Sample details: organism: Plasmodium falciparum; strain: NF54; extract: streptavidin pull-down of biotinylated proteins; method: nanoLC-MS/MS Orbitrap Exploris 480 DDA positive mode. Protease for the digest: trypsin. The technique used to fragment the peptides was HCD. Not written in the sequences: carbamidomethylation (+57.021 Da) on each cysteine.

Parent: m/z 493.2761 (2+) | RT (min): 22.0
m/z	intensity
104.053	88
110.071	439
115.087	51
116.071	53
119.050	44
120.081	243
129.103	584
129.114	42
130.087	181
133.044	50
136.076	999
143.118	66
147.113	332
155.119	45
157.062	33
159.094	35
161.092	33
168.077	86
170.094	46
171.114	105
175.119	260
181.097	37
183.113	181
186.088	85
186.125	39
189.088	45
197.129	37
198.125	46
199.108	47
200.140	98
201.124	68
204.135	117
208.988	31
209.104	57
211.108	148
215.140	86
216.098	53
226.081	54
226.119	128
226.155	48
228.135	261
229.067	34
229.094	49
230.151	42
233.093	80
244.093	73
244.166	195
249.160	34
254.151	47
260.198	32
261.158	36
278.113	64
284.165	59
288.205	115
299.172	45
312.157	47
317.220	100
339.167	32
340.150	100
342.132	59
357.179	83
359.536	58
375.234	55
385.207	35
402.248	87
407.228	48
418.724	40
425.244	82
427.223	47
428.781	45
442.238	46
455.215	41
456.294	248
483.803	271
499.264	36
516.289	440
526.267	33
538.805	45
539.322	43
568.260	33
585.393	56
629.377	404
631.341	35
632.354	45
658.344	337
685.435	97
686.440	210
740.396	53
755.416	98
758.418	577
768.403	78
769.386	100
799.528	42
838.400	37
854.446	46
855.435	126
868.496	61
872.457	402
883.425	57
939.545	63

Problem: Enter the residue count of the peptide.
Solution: Residue count: 8.

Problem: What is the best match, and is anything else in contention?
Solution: LNELNNLR, probability 0.99

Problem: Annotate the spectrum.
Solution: 129.114 = R immonium, 175.119 = y1, 200.140 = a2, 211.108 = b2-17, 228.135 = b2, 288.205 = y2, 339.167 = b3-18, 340.150 = b3-17, 357.179 = b3, 402.248 = y3, 499.264 = y4-17, 516.289 = y4, 629.377 = y5, 758.418 = y6, 854.446 = y7-18, 855.435 = y7-17, 872.457 = y7

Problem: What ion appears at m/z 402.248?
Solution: That peak, m/z 402.248, is y3: the last 3 residues (NLR), charge 1+.

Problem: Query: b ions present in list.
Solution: b2 and b3.